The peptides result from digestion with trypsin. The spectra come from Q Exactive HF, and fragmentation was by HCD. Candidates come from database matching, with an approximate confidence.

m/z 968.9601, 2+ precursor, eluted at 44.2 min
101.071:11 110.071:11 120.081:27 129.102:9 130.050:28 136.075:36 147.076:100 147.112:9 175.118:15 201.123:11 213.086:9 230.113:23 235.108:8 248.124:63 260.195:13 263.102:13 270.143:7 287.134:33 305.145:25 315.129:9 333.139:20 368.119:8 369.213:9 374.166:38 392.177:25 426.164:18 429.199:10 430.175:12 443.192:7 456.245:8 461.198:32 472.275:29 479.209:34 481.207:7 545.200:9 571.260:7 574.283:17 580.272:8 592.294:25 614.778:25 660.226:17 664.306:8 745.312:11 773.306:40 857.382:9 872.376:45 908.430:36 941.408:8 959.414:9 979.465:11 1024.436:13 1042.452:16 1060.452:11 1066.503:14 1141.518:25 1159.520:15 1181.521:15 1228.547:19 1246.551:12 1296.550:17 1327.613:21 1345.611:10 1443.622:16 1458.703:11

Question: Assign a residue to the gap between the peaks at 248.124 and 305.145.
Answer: The two peaks differ by 57.021; this matches glycine (G), residue mass 57.021.

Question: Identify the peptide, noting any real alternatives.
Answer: {"YEHDDIVSTVSVLSSGTQ": 0.99}

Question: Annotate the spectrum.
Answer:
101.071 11 Q immonium
110.071 11 H immonium
120.081 27 unknown
129.102 9 unknown
130.050 28 y(1)-NH3
136.075 36 Y immonium
147.076 100 y(1)
147.112 9 unknown
175.118 15 unknown
201.123 11 internal TV
213.086 9 unknown
230.113 23 y(2)-H2O
235.108 8 unknown
248.124 63 y(2)
260.195 13 unknown
263.102 13 unknown
270.143 7 unknown
287.134 33 y(3)-H2O
305.145 25 y(3)
315.129 9 unknown
333.139 20 internal SSGT
368.119 8 internal HDD
369.213 9 unknown
374.166 38 y(4)-H2O
392.177 25 y(4)
426.164 18 unknown
429.199 10 unknown
430.175 12 b(3)
443.192 7 unknown
456.245 8 unknown
461.198 32 y(5)-H2O
472.275 29 unknown
479.209 34 y(5)
481.207 7 internal HDDI
545.200 9 b(4)
571.260 7 b(10)-H2O^2
574.283 17 y(6)-H2O
580.272 8 b(10)^2
592.294 25 y(6)
614.778 25 b(11)-H2O^2
660.226 17 b(5)
664.306 8 b(12)-H2O^2
745.312 11 a(6)
773.306 40 b(6)
857.382 9 unknown
872.376 45 b(7)
908.430 36 unknown
941.408 8 b(8)-H2O
959.414 9 b(8)
979.465 11 unknown
1024.436 13 unknown
1042.452 16 b(9)-H2O
1060.452 11 b(9)
1066.503 14 unknown
1141.518 25 b(10)-H2O
1159.520 15 b(10)
1181.521 15 unknown
1228.547 19 b(11)-H2O
1246.551 12 b(11)
1296.550 17 unknown
1327.613 21 b(12)-H2O
1345.611 10 b(12)
1443.622 16 unknown
1458.703 11 b(13)

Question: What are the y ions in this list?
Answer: y1, y2, y3, y4, y5 and y6.

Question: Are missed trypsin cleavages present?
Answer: No, none.